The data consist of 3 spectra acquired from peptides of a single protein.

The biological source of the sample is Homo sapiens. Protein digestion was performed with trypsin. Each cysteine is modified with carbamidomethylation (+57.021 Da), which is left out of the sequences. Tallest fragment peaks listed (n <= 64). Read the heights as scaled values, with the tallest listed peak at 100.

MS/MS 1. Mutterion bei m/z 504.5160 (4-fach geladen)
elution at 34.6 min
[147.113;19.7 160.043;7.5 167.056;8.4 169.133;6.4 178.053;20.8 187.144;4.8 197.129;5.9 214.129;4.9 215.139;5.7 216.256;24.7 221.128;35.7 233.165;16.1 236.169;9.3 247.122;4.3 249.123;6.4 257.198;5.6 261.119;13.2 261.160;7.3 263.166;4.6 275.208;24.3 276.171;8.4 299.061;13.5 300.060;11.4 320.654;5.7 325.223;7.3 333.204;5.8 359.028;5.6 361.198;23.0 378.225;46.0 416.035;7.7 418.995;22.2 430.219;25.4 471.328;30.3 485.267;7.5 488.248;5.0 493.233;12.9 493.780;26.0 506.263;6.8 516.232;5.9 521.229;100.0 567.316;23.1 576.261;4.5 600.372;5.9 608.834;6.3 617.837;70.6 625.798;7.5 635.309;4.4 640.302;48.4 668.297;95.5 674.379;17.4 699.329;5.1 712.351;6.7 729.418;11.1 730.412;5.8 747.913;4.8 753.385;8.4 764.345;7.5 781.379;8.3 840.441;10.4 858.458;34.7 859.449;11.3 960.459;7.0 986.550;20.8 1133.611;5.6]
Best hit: RGFCFITFKEEEPVKK, probability 99%
Peak annotations: 521.229 = b4+, 668.297 = b5+, 617.837 = y10++, 640.302 = a5+, 221.128 = internal TF-CO, 858.458 = y7+, 471.328 = y4+, 493.780 = y8++, 275.208 = y2+, 567.316 = y9++, 361.198 = b3+, 986.550 = y8+, 147.113 = y1+, 674.379 = y11++, 233.165 = internal FI-CO, 261.119 = b4++, 493.233 = a4+, 729.418 = y6+, 840.441 = y7-H2O+, 236.169 = y4++, 753.385 = a6+, 276.171 = internal FK, 781.379 = b6+, 485.267 = y8-NH3++, 325.223 = internal PVK, 261.160 = internal FI, 506.263 = internal TFKE, 169.133 = internal PV-CO, 249.123 = internal TF, 608.834 = y10-H2O++, 516.232 = internal KEEE, 197.129 = internal PV, 600.372 = y5+, 333.204 = a3+, 215.139 = internal IT, 1133.611 = y9+, 257.198 = y2-H2O+, 699.329 = b11-H2O++, 214.129 = b2+, 747.913 = y12++, 187.144 = internal IT-CO, 635.309 = b10-NH3++

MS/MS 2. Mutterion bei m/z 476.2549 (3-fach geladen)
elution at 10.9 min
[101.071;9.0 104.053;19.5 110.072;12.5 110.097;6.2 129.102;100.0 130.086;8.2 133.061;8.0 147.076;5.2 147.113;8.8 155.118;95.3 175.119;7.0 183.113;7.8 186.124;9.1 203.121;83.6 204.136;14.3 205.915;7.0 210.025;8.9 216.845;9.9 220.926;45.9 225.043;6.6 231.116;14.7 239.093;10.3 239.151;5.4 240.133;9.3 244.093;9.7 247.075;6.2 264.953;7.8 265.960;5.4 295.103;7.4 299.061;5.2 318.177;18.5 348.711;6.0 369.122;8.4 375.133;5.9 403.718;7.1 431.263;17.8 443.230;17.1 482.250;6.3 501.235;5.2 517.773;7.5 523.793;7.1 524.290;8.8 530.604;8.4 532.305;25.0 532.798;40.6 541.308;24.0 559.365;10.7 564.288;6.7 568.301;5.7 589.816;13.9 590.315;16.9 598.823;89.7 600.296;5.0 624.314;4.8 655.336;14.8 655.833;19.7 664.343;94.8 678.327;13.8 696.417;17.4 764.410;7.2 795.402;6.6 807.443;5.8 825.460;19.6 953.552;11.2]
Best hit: VMDQKEHKLNGK, probability 99%
Peak annotations: 129.102 = y1-H2O+, 664.343 = y11++, 598.823 = y10++, 203.121 = a2+, 532.798 = y9-NH3++, 532.305 = y9-H2O++, 541.308 = y9++, 655.833 = y11-NH3++, 825.460 = y7+, 104.053 = imm M, 318.177 = y3+, 431.263 = y4+, 696.417 = y6+, 443.230 = y11+++, 590.315 = y10-NH3++, 655.336 = y11-H2O++, 231.116 = b2+, 204.136 = y2+, 589.816 = y10-H2O++, 110.072 = imm H, 953.552 = y8+, 244.093 = internal DQ, 186.124 = y2-H2O+, 101.071 = imm Q, 147.113 = y1+, 130.086 = y1-NH3+, 247.075 = internal MD, 348.711 = y6++, 375.133 = internal MDQ, 807.443 = y7-H2O+

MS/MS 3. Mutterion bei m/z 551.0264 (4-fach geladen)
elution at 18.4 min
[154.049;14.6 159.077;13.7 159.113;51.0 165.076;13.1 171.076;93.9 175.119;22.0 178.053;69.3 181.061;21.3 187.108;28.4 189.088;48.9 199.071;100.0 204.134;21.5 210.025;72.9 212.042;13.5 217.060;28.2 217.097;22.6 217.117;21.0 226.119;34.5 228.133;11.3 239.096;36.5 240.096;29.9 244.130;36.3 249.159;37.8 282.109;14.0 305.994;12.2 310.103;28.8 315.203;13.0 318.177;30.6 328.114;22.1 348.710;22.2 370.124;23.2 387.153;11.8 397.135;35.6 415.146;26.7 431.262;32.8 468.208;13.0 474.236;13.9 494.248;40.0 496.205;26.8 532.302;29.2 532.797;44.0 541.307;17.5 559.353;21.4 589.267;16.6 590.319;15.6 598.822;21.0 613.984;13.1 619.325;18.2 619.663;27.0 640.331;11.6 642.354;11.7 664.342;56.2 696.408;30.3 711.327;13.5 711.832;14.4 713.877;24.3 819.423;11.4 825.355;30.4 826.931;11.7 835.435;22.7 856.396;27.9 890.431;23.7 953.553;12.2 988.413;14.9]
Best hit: ESESVDKVMDQKEHKLNGK, probability 99%
Peak annotations: 199.071 = b2-H2O+, 664.342 = y11++, 189.088 = a2+, 532.797 = y9-NH3++, 244.130 = internal DK, 431.262 = y4+, 318.177 = y3+, 696.408 = y6+, 532.302 = y9-H2O++, 187.108 = y2-NH3+, 856.396 = b8-H2O+, 619.663 = y16+++ M+1, 415.146 = b4-H2O+, 713.877 = y12++, 835.435 = y14++, 348.710 = y6++, 328.114 = b3-H2O+, 204.134 = y2+, 559.353 = y5+, 598.822 = y10++, 619.325 = y16+++, 541.307 = y9++, 590.319 = y15+++, 988.413 = b9-NH3+, 474.236 = internal DKVM, 953.553 = y8+, 826.931 = y14-NH3++, 228.133 = internal LN

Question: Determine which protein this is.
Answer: Heterogeneous nuclear ribonucleoprotein D0 (HNRNPD, Q14103).

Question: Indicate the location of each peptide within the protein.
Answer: ESESVDKVMDQKEHKLNGK (147-165), VMDQKEHKLNGK (154-165), RGFCFITFKEEEPVKK (223-238).

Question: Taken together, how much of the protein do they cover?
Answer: They account for 35 of the protein's 355 residues (10%).